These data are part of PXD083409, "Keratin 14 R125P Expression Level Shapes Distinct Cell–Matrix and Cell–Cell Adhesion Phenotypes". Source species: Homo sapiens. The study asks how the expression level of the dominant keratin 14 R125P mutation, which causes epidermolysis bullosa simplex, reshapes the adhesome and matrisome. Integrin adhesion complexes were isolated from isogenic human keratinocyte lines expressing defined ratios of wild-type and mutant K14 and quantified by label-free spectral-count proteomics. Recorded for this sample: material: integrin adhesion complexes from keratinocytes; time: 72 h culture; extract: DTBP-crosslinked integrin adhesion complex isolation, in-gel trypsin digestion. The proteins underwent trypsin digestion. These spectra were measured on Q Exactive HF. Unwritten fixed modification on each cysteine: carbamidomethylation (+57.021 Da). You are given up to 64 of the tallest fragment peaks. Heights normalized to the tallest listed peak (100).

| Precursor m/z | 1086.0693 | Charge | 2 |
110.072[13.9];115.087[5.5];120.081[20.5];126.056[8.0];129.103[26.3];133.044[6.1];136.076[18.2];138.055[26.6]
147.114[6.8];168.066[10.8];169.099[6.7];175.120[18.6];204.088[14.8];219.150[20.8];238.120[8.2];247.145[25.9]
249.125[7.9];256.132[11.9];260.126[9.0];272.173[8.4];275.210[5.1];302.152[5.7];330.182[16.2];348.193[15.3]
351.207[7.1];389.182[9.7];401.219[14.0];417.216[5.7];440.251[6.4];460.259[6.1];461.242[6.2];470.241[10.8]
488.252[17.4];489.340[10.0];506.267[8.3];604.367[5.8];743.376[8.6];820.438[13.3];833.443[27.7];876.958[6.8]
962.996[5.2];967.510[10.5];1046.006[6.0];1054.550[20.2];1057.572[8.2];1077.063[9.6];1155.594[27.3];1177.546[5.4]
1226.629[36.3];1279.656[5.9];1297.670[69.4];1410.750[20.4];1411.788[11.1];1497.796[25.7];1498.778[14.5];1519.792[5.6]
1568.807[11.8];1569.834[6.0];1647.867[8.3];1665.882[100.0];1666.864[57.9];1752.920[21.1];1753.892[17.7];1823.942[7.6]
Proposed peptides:
* VFTASPASIAATSFSEDTLKK (0.99)
PTMs: none
Chemical formula: C97H155N23O33
Matched intensity: 68%
Bond coverage: 17 of 20
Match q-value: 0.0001
Species: Homo sapiens
Neutral mass: 2170.124 Da
Stretches of unproven order: V1-F2, S15-E16, T18-L19
Interpreted peaks:
y16: 1665.882
y12: 1297.670
y11: 1226.629
y16++: 833.443
y10: 1155.594
y1-H2O: 129.103
b2: 247.145
y14: 1497.796
y17: 1752.920
a2: 219.150
immonium F: 120.081
y13: 1410.750
y9: 1054.550
b5-H2O: 488.252
b3-H2O: 330.182
b3: 348.193
b4-H2O: 401.219
y7: 820.438
internal ASP: 256.132
y15: 1568.807
y8: 967.510
y4: 489.340
parent-H2O++: 1077.063
internal TAS: 260.126
b8-H2O: 743.376
y16-H2O: 1647.867
b5: 506.267
internal ASP-H2O: 238.120
internal FT: 249.125
y18: 1823.942
y1: 147.114
y17++: 876.958
internal PA: 169.099
internal PASIA: 440.251
y12-H2O: 1279.656
y5: 604.367
y19++: 962.996
y2: 275.210